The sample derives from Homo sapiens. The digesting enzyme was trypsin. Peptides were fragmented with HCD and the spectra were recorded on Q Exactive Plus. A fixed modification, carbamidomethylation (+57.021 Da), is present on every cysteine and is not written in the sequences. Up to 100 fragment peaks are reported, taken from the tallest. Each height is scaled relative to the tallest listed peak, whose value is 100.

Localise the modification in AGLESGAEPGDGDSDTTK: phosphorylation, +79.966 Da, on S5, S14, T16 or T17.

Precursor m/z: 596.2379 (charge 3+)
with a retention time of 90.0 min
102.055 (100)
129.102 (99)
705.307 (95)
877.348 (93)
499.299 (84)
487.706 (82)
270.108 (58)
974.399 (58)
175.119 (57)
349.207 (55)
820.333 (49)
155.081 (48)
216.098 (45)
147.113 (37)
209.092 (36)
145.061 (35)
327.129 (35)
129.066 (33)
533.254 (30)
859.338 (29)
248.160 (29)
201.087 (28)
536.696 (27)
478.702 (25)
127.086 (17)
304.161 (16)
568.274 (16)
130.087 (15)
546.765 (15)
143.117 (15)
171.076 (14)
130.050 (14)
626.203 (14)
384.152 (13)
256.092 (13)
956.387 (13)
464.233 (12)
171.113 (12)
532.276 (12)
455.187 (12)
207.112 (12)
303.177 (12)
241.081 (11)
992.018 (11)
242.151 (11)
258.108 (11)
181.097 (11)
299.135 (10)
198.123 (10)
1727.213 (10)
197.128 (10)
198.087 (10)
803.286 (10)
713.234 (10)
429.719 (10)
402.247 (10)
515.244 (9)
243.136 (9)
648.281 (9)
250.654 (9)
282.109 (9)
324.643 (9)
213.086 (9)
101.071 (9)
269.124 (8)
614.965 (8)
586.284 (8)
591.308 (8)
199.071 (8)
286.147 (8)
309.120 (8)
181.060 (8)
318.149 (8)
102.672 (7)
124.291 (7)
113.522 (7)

The modification is assigned to S14: AGLESGAEPGDGDS[+79.9663]DTTK. y3 at 349.207 and y4 at 464.233 will fit S14 but will not fit T16. y2 at 248.160, y3 at 349.207 and y4 at 464.233: consistent with S14, not with T17. The fragment evidence, b6 at 515.244, y10^2+ at 536.696 and y7 at 803.286, agrees with S14 but not with S5.

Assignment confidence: very high
Fragment ions: {"E immonium": 102.055, "y1-H2O": 129.102, "y7-H3PO4": 705.307, "y9-H3PO4": 877.348, "y10-H3PO4^2+": 487.706, "int(PGD)": 270.108, "y10-H3PO4": 974.399, "y3": 349.207, "y8-H3PO4": 820.333, "int(SGA)": 216.098, "y1": 147.113, "int(PGDG)": 327.129, "b2": 129.066, "y5-H3PO4": 533.254, "y2": 248.160, "y10^2+": 536.696, "b7-H2O": 568.274, "y1-NH3": 130.087, "y4": 464.233, "b3": 242.151, "int(GAE)": 258.108, "int(SGA-H2O)": 198.087, "y7": 803.286, "b6": 515.244, "y6-H3PO4": 648.281, "y6-H3PO4^2+": 324.643, "a2": 101.071, "b7": 586.284}